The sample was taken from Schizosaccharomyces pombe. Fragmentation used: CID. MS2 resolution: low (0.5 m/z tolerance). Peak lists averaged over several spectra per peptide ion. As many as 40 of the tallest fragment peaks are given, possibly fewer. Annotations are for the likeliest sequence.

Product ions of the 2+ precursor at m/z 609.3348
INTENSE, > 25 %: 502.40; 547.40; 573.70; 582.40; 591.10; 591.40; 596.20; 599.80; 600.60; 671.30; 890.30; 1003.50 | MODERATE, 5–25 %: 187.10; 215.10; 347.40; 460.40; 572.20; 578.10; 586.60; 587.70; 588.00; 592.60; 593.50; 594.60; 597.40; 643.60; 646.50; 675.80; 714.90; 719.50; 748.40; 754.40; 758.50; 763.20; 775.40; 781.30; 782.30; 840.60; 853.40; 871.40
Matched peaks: y(9) 1003.50; precursor-H2O^2+ 600.60; y(8) 890.30; y(5) 547.40; b(6) 671.30; y(9)^2+ 502.40; y(3) 347.40; y(6) 646.50; y(7) 775.40; b(8) 871.40; y(4) 460.40; a(2) 187.10; b(8)-H2O 853.40; b(5) 572.20; b(7) or y(7)-NH3 758.50; b(2) 215.10
Top candidate: DVLDEVSLSLK
Conf.: 99%
Other possibilities: -
Elemental formula: C53H92N12O20 | Backbone bonds with an ion: 7 of 10 | From protein: Uncharacterized WD repeat-containing protein C12G12.01c (SPAC12G12.01c, Q09866) | Protein positions: 639-649 | Residues the ladder does not order: D1-V2, S9-K11